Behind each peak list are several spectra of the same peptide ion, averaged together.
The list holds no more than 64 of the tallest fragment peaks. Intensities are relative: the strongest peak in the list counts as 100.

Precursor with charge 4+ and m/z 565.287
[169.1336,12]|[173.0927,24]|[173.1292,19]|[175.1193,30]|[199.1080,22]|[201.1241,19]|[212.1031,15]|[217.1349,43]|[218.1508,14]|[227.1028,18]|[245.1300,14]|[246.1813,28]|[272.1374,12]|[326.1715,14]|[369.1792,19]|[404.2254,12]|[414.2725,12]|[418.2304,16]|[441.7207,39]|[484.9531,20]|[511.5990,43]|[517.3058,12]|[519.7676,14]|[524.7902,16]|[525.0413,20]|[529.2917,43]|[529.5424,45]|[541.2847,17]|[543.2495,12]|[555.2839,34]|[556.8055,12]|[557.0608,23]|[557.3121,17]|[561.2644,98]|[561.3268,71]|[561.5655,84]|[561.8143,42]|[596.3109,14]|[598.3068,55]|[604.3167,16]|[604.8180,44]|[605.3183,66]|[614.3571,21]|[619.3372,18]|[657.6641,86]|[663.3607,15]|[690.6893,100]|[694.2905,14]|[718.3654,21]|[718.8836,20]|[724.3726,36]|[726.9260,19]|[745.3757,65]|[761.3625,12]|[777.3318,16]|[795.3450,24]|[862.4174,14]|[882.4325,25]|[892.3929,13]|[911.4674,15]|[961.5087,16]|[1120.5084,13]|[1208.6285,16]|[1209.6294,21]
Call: ATVSMRDM[+15.9949]LKAGVHFGHQTR (confidence 0.85); alternatively ATVSM[+15.9949]RDMLKAGVHFGHQTR (confidence 0.15)
The peaks do not settle the modification site.
Formula: C95H156N32O28S2; Calculated monoisotopic mass: 2257.1208 Da; Protein: Small ribosomal subunit protein uS2 (rpsB, P0A7V0); Residues: 2-21; Protein's organism: Escherichia coli
Peaks accounted for, assuming the first:
- 173.0927: b2
- 175.1193: y1
- 404.2254: y3
- 441.7207: y7²⁺
- 519.7676: y9²⁺
- 541.2847: y4
- 555.2839: y10²⁺
- 598.3068: y5
- 619.3372: y11²⁺
- 745.3757: y6
- 761.3625: b7
- 882.4325: y7

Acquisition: Species sampled: Escherichia coli. Fragmentation mode: HCD.